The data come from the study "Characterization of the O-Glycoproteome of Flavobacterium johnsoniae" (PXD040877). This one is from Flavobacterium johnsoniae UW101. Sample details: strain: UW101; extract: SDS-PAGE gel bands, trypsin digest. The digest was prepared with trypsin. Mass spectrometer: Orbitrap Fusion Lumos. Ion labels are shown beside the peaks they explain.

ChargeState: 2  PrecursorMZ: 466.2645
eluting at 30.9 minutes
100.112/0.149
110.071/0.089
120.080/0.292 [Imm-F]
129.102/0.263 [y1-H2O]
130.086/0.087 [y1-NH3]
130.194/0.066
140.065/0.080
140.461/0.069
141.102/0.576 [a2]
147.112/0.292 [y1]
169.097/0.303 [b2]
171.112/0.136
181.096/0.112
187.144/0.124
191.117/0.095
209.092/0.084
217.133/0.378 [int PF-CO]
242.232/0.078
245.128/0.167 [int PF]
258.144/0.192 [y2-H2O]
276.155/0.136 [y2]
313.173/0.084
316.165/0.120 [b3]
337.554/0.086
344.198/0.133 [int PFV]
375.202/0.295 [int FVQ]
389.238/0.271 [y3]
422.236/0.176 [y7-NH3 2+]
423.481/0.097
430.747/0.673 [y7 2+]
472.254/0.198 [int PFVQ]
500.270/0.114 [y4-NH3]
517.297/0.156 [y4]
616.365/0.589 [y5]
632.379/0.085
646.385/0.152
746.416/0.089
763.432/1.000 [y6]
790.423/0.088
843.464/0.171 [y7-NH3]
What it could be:
* APFVQIEK (0.99)
Mods: none | Chemical formula: C44H70N10O12 | Mass error: -3.2 ppm | Matched intensity: 79% | Bonds covered: 7 of 7 | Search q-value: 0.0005 | From protein: Phage shock protein C, PspC (Fjoh_0196, A5FNI3) | Location: 413-420 | Organism: Flavobacterium johnsoniae | Observed mass: 930.514 Da | Residues the ladder does not order: none